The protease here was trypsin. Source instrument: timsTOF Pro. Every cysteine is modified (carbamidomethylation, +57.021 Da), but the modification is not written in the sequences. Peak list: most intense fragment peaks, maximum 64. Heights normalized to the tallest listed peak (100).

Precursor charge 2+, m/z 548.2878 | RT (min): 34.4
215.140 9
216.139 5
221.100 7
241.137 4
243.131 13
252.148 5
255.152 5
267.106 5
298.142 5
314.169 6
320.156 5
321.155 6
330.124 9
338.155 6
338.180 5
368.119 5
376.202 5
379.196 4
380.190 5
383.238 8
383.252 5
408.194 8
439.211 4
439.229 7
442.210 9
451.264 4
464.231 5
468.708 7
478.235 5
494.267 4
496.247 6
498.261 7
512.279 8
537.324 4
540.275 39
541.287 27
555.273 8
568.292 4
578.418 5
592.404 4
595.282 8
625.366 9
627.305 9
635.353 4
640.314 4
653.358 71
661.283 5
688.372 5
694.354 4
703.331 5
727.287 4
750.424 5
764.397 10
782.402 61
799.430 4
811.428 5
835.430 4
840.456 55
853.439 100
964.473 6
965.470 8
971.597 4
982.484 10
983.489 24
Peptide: LEAEITTYR 99%
Formula: C48H78N12O17 | Precursor error: +0.2 ppm | Bonds covered: 7 of 8 | Order taken from the database: Y8-R9
Fragment ions: y7 853.439, y5 653.358, y6 782.402, y4 540.275, b2 243.131, y6-18 764.397, y8 982.484, a2 215.140, y3 439.229, y2-17 321.155, b3 314.169, y8-18 964.473, y2 338.180, y5-18 635.353, y7-18 835.430